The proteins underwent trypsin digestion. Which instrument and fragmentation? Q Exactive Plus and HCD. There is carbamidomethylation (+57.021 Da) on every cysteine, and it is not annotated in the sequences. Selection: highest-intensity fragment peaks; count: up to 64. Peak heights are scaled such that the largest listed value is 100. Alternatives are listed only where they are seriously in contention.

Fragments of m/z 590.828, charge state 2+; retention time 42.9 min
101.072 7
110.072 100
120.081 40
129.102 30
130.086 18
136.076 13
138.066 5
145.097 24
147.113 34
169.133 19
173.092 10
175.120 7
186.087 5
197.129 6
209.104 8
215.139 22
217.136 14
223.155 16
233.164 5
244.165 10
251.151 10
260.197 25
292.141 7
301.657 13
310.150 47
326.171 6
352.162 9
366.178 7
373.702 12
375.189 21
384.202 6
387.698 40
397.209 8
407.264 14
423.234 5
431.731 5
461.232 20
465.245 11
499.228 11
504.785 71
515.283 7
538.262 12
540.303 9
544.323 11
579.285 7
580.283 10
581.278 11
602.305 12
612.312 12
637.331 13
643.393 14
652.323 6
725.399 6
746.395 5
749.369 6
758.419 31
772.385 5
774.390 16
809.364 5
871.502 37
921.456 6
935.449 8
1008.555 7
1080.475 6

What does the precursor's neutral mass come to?
The calculation (m/z − 1.00728) × 2 returns 1179.641 Da.

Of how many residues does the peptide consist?
Length: 10 residues.

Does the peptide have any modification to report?
No modification to report.

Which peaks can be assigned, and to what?
147.113 is y1+, 260.197 is y2+, 407.264 is y3+, 544.323 is y4+, 643.393 is y5+, 758.419 is y6+, 871.502 is y7+, 1008.555 is y8+, 504.785 is y8++, 540.303 is y9++, 173.092 is b2+, 310.150 is b3+, 423.234 is b4+, 538.262 is b5+, 637.331 is b6+, 774.390 is b7+, 387.698 is b7++, 921.456 is b8+, 461.232 is b8++, 129.102 is y1-H2O+, 130.086 is y1-NH3+, 292.141 is b3-H2O+, 145.097 is a2+, 746.395 is a7+, 209.104 is int. AH, 223.155 is int. HI-CO, 251.151 is int. HI, 352.162 is int. DVH, 366.178 is int. HID, 384.202 is int. VHF, 465.245 is int. HIDV, 499.228 is int. DVHF, 110.072 is imm. H, 120.081 is imm. F

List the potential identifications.
TAHIDVHFLK
Conf.: confident

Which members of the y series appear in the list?
y1, y2, y3, y4, y5, y6, y7, y8 and y9.

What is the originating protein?
Integrin alpha-6 (ITGA6, P23229), residues 653 to 662.